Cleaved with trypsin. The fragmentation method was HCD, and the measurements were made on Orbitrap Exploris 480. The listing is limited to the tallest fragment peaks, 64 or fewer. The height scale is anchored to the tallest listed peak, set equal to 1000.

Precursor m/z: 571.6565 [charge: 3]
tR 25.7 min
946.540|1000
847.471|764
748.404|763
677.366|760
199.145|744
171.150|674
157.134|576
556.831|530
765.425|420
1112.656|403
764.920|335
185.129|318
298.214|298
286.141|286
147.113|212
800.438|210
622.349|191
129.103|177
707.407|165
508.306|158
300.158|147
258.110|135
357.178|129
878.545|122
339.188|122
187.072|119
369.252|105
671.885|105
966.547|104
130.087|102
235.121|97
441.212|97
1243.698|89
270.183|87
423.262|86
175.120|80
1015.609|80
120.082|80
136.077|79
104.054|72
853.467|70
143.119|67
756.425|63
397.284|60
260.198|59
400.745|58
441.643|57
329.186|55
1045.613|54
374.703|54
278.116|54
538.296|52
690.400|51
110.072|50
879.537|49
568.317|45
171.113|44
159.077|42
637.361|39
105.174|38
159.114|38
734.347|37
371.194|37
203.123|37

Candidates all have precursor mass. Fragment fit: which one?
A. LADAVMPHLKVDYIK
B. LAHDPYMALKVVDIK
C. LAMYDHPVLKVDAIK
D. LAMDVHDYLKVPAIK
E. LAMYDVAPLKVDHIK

LADAVMPHLKVDYIK, listed as A. Matched b and y fragment ions: 19 for A, 5 for B, 5 for C, 5 for D and 5 for E.

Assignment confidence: 99%
Ions assigned: imm M at 104.05 | imm H at 110.07 | y1-H2O at 129.10 | y1-NH3 at 130.09 | imm Y at 136.08 | y1 at 147.11 | a2 at 157.13 | b2 at 185.13 | int. ADA at 258.11 | y2 at 260.20 | int. DAV at 286.14 | b3 at 300.16 | int. ADAV at 357.18 | b4 at 371.19 | y3 at 423.26 | y8^2+ at 508.31 | y4 at 538.30 | y9^2+ at 556.83 | y10^2+ at 622.35 | y5 at 637.36 | y11^2+ at 671.89 | int. PHLKVD at 690.40 | y12^2+ at 707.41 | y13^2+ at 764.92 | y13^2+ iso1 at 765.43 | y14^2+ at 800.44 | y7 at 878.55 | y8 at 1015.61 | y9 at 1112.66 | y10 at 1243.70